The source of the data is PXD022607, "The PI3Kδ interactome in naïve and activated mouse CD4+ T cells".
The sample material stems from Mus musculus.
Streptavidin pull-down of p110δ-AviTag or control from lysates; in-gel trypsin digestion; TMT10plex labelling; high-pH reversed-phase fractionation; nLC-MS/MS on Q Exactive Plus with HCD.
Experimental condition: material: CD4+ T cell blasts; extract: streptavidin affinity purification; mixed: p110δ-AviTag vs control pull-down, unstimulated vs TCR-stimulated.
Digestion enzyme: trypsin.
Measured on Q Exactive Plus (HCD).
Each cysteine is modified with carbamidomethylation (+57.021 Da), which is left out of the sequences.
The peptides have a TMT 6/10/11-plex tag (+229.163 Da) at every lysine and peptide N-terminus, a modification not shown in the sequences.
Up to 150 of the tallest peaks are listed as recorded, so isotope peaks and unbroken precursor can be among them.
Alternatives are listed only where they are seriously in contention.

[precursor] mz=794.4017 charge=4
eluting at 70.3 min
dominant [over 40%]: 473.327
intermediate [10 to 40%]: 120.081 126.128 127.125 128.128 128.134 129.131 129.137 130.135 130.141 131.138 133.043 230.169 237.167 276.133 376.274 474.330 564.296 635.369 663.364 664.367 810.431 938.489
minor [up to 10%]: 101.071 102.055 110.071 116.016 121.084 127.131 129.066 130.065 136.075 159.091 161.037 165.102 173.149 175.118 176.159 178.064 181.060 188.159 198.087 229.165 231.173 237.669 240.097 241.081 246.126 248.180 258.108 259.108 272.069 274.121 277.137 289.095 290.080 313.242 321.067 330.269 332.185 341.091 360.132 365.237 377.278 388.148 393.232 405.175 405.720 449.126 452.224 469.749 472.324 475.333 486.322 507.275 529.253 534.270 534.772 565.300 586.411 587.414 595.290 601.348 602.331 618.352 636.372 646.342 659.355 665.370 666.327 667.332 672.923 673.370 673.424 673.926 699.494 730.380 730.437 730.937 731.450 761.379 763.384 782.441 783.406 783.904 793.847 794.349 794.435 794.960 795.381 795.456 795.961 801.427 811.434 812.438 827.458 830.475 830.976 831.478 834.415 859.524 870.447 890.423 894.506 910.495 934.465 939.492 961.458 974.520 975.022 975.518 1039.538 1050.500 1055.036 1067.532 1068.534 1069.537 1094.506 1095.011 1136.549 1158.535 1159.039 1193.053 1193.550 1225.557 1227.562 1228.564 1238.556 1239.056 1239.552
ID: YNGVFQECCQAEDKGACLLPK, almost certain
Mods: only the fixed ones
Formula: C129[13C]12H223N32[15N]3O41S3
Theoretical neutral mass: 3173.5916 Da
Mass error: -4.4 ppm
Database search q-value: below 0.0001
From protein: Albumin (ALB, P02769)
Protein's organism: Bos taurus
Identified fragments: 101.071 is imm Q; 102.055 is imm E; 120.081 is imm F; 121.084 is imm F M+1; 126.128 is reporter; 127.125 is reporter; 127.131 is reporter; 128.128 is reporter; 128.134 is reporter; 129.066 is internal GA; 129.131 is reporter; 129.137 is reporter; 130.135 is reporter; 130.141 is reporter; 131.138 is reporter; 133.043 is imm C(cam); 136.075 is imm Y; 230.169 is cleaved tag; 231.173 is cleaved tag M+1; 237.167 is y2^2+; 237.669 is y2^2+ M+1; 240.097 is internal QE-18; 246.126 is internal CL-28; 258.108 is internal QE; 272.069 is internal EC-18; 274.121 is internal CL; 276.133 is internal FQ; 277.137 is internal FQ M+1; 289.095 is internal CQ; 290.080 is internal EC; 321.067 is internal CC; 360.132 is internal CQA; 365.237 is a1; 376.274 is y1; 377.278 is y1 M+1; 393.232 is b1; 405.175 is internal FQE; 449.126 is internal CCQ; 473.327 is y2; 474.330 is y2 M+1; 475.333 is y2 M+2; 486.322 is internal KGA; 507.275 is b2; 564.296 is b3; 565.300 is b3 M+1; 586.411 is y3; 587.414 is y3 M+1; 601.348 is internal DKGA; 602.331 is internal EDK; 635.369 is a4; 636.372 is a4 M+1; 646.342 is b4-17; 659.355 is internal EDKG; 663.364 is b4; 664.367 is b4 M+1; 665.370 is b4 M+2; 672.923 is y8^2+; 673.370 is internal AEDK; 673.424 is y8^2+ M+1; 673.926 is y8^2+ M+2; 699.494 is y4; 730.437 is y9^2+; 730.937 is y9^2+ M+1; 782.441 is a5; 810.431 is b5; 811.434 is b5 M+1; 812.438 is b5 M+2; 830.475 is y11^2+; 830.976 is y11^2+ M+1; 831.478 is y11^2+ M+2; 859.524 is y5; 894.506 is y12^2+; 910.495 is a6; 938.489 is b6; 939.492 is b6 M+1; 974.520 is y13^2+; 975.022 is y13^2+ M+1; 975.518 is y13^2+ M+2; 1039.538 is a7; 1050.500 is b7-17; 1067.532 is b7; 1068.534 is b7 M+1; 1069.537 is b7 M+2; 1094.506 is b14^2+; 1095.011 is b14^2+ M+1; 1158.535 is b16^2+; 1159.039 is b16^2+ M+1; 1227.562 is b8; 1228.564 is b8 M+1; 1238.556 is b17^2+; 1239.056 is b17^2+ M+1; 1239.552 is b17^2+ M+2